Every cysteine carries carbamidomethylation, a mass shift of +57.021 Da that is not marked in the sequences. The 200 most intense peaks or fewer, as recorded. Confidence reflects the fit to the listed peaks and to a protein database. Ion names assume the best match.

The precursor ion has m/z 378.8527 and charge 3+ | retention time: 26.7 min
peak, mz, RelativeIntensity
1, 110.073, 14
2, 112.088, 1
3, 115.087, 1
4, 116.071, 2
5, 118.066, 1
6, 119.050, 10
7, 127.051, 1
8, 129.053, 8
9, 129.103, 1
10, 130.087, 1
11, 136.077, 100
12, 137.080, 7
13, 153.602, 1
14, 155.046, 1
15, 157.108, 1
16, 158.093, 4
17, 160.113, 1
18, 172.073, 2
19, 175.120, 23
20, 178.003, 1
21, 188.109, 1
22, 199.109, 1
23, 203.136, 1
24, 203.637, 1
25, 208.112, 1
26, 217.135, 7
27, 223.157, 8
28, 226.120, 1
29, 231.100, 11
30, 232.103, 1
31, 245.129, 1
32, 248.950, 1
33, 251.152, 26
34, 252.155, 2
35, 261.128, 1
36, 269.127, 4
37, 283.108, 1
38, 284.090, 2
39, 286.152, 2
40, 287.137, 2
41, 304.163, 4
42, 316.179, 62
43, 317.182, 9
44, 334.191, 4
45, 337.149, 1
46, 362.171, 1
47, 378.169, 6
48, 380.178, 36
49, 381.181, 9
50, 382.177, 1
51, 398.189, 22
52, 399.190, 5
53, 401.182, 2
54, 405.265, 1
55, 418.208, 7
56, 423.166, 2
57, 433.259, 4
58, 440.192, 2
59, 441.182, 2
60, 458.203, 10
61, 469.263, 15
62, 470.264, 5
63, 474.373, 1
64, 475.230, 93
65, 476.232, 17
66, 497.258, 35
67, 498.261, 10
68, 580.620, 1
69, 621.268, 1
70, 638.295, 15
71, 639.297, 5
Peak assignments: imm Y at 136.077, y4 at 475.230, b4 at 497.258, b2 at 251.152, y1 at 175.120, b3 at 398.189, y4 iso1 at 476.232, y5 at 638.295, a4 at 469.263, imm H at 110.073, b4 iso1 at 498.261, y4-NH3 at 458.203, a2 at 223.157, imm Y iso1 at 137.080, y3 at 418.208, y5 iso1 at 639.297, b3 iso1 at 399.190, a4 iso1 at 470.264, y1-NH3 at 158.093, y2 at 304.163, b4-CH4SO at 433.259, b3-CH4SO at 334.191, GN internal at 172.073, b2 iso1 at 252.155, y2-H2O at 286.152, y2-NH3 at 287.137, y3-NH3 at 401.182, y5-NH3 at 621.268, LM[Oxidation] internal at 261.128, imm R-NH3 at 112.088, y1-H2O at 157.108
Candidate peptides:
1. HLM[Oxidation]VYGNER | 99%
Mods: oxidation on M3; Monoisotopic mass: 1133.5288 Da; Mass error: +6.6 ppm; Residues the ladder does not order: H1-L2

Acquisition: Source species: Homo sapiens. The peptide ions were fragmented by HCD.